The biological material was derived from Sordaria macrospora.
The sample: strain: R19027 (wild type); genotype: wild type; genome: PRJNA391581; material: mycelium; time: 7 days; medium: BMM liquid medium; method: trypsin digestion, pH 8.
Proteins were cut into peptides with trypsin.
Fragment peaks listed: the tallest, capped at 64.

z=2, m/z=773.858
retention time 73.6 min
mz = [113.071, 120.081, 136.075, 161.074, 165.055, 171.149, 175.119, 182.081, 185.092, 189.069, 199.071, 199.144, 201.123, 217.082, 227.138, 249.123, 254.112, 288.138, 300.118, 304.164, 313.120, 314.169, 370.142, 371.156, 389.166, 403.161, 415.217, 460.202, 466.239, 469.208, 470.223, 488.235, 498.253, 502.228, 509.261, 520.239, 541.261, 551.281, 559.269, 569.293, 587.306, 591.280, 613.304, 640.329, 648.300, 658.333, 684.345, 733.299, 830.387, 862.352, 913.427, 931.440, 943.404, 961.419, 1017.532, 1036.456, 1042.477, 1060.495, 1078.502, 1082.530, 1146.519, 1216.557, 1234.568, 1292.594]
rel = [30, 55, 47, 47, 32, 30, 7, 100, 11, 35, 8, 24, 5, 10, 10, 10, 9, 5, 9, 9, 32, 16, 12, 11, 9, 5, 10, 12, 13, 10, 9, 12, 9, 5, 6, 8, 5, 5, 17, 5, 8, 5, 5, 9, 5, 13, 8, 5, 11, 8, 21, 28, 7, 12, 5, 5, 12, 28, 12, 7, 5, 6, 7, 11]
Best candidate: VVDTTAAGDTFVGMY
Est. probability: 99%
Mods: none; Formula: C68H103N15O24S; Backbone bonds with an ion: 11 of 14; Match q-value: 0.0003; Specificity: one end was not made by the enzyme
Matched peaks: 182.08: y1; 313.12: y2; 370.14: y3; 469.21: y4; 199.14: b2; 314.17: b3; 415.22: b4; 587.31: b6; 658.33: b7; 830.39: b9; 931.44: b10; 1078.50: b11; 498.25: b5-H2O; 569.29: b6-H2O; 640.33: b7-H2O; 913.43: b10-H2O; 1060.50: b11-H2O; 171.15: a2; 161.07: int GM-CO; 189.07: int GM; 199.07: int DT-H2O; 217.08: int DT; 249.12: int TF; 288.14: int VGM; 304.16: int FVG; 389.17: int DTTA; 120.08: immonium F; 136.08: immonium Y